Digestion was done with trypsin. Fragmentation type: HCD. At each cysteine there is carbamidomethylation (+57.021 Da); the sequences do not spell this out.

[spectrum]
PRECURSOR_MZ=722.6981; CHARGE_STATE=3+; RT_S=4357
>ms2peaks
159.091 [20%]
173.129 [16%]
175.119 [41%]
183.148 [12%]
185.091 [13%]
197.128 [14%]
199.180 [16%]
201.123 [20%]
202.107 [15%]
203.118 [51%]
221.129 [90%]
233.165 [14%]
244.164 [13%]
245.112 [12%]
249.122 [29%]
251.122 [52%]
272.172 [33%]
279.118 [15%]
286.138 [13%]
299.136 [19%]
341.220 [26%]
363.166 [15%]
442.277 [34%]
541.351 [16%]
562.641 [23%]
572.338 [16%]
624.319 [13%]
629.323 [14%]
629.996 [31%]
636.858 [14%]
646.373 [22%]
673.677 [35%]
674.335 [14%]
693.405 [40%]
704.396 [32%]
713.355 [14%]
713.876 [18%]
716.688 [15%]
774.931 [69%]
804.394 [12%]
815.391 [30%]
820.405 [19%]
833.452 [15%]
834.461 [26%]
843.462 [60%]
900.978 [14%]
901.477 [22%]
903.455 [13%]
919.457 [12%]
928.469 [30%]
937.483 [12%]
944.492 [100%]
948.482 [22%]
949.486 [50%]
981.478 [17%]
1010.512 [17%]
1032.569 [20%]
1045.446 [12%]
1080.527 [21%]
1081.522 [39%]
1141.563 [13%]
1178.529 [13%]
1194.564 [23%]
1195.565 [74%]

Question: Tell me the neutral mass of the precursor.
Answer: By the relation M = (m/z − 1.00728) × 3, M is 2165.072 Da.

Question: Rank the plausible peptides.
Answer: FMSDHYLEVLREPAVFGR - 99%

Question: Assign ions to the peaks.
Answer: 175.119 [y1], 251.122 [a2], 279.118 [b2], 572.338 [y10²⁺], 629.996 [y16³⁺], 636.858 [y11²⁺], 646.373 [y6], 673.677 [y17³⁺], 693.405 [y12²⁺], 774.931 [y13²⁺], 834.461 [y14-H2O²⁺], 843.462 [y14²⁺], 900.978 [y15²⁺], 901.477 [y15²⁺ 13C], 944.492 [y16²⁺]
Another precursor seems to contribute: TFNMDEYVGLPR/2 at m/z 721.34, with 249.122 [b2], 272.172 [y2], 363.166 [b3], 442.277 [y4], 541.351 [y5], 833.452 [y7], 948.482 [y8]